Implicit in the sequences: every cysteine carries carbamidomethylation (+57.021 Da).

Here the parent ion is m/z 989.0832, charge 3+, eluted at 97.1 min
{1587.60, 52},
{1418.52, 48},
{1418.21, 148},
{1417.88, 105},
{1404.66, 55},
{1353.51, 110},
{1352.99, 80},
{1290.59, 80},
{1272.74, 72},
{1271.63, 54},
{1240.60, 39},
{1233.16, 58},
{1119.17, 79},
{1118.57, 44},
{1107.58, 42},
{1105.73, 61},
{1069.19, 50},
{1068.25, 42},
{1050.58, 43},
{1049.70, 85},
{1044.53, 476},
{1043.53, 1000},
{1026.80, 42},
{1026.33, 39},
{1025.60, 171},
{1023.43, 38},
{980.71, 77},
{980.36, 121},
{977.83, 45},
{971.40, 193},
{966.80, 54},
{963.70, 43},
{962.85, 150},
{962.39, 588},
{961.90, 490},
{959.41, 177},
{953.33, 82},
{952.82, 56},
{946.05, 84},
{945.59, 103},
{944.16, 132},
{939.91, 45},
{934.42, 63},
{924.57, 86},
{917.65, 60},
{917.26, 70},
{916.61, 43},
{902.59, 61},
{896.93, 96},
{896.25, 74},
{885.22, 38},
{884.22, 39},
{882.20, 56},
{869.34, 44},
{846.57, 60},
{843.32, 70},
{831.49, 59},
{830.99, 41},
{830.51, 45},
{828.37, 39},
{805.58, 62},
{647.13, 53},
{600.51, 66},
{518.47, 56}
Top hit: LGDMGLGGEGGVPMGDGSDDVDESAEKEEL
Reliability: 90%
Modified residues: none; Cleavages seen: 9 of 29; Protein: Saposin B-type domain-containing protein (AB1Y20_013267, A0AB34IMY7); Position in protein: 248-277; Observed mass: 2964.228 Da; Order not shown by the fragments: L1-E9, G10-V12, P13-M14, G15-S18, D19-V21, S24-E26, K27-E28, E29-L30
Annotation:
{1587.60, 52} <b18>,
{1418.52, 48} <?>,
{1418.21, 148} <?>,
{1417.88, 105} <b29++ or y29-H2O++>,
{1404.66, 55} <?>,
{1353.51, 110} <b28++>,
{1352.99, 80} <?>,
{1290.59, 80} <?>,
{1272.74, 72} <?>,
{1271.63, 54} <b14>,
{1240.60, 39} <?>,
{1233.16, 58} <?>,
{1119.17, 79} <?>,
{1118.57, 44} <?>,
{1107.58, 42} <?>,
{1105.73, 61} <?>,
{1069.19, 50} <?>,
{1068.25, 42} <?>,
{1050.58, 43} <y9 iso1>,
{1049.70, 85} <y9>,
{1044.53, 476} <b12 iso1>,
{1043.53, 1000} <b12>,
{1026.80, 42} <?>,
{1026.33, 39} <?>,
{1025.60, 171} <b12-H2O>,
{1023.43, 38} <?>,
{980.71, 77} <?>,
{980.36, 121} <?>,
{977.83, 45} <?>,
{971.40, 193} <?>,
{966.80, 54} <?>,
{963.70, 43} <?>,
{962.85, 150} <?>,
{962.39, 588} <y18++>,
{961.90, 490} <?>,
{959.41, 177} <?>,
{953.33, 82} <y18-H2O++ or y18-NH3++>,
{952.82, 56} <?>,
{946.05, 84} <?>,
{945.59, 103} <?>,
{944.16, 132} <?>,
{939.91, 45} <?>,
{934.42, 63} <y8>,
{924.57, 86} <?>,
{917.65, 60} <?>,
{917.26, 70} <?>,
{916.61, 43} <?>,
{902.59, 61} <?>,
{896.93, 96} <?>,
{896.25, 74} <?>,
{885.22, 38} <?>,
{884.22, 39} <?>,
{882.20, 56} <?>,
{869.34, 44} <b10-H2O>,
{846.57, 60} <?>,
{843.32, 70} <?>,
{831.49, 59} <?>,
{830.99, 41} <?>,
{830.51, 45} <b9>,
{828.37, 39} <?>,
{805.58, 62} <y7>,
{647.13, 53} <?>,
{600.51, 66} <?>,
{518.47, 56} <y4>

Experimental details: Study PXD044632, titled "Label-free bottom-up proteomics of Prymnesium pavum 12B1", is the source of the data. The sample was taken from Prymnesium parvum. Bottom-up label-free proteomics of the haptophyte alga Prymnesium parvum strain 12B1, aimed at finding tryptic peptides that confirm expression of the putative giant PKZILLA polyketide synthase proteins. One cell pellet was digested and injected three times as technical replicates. Protease for the digest: trypsin. Recorded with CID fragmentation (instrument: Orbitrap Fusion). Fragment m/z values are accurate only to about 0.5.